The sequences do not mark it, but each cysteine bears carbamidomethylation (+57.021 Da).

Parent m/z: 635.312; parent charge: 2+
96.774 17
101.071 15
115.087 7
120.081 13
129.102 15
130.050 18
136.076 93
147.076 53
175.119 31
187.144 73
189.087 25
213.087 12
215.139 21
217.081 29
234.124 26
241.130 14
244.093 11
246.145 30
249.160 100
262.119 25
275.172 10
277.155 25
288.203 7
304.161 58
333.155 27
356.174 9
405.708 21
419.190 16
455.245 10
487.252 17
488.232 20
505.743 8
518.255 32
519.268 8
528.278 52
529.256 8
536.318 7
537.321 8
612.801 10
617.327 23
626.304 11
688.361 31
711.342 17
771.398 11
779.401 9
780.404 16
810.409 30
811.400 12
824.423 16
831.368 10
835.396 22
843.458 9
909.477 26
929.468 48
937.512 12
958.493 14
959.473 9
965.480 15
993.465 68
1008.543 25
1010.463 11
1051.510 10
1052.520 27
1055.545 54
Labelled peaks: 175.12 is y(1) +R, 304.16 is y(2) +E, 419.19 is y(3) +D, 518.26 is y(4) +V, 617.33 is y(5) +V, 688.36 is y(6) +A, 835.40 is y(7) +M(ox), 993.47 is y(9) +GT, 277.16 is b(2) +YL, 771.40 is y(7)-CH4SO, 929.47 is y(9)-CH4SO, 488.23 is y(9)-H2O++, 249.16 is a(2), 626.30 is precursor-H2O++, 136.08 is Y immonium
Top candidate: YLGTM(ox)AVVDER
ID confidence: 0.99
Mods: oxidation on M5; Formula: C54H88N14O19S; Calculated mass: 1268.6071 Da; Matched intensity: 39%; Precursor neutral mass: 1268.609 Da

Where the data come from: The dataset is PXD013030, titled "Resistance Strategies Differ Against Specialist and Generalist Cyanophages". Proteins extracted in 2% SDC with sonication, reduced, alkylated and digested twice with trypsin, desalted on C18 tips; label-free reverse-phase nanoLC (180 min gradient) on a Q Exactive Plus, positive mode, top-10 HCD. Recorded for this sample: organism: Synechococcus; treatment: cyanophage infection. Peptides were generated by digestion with trypsin. Fragmentation = HCD.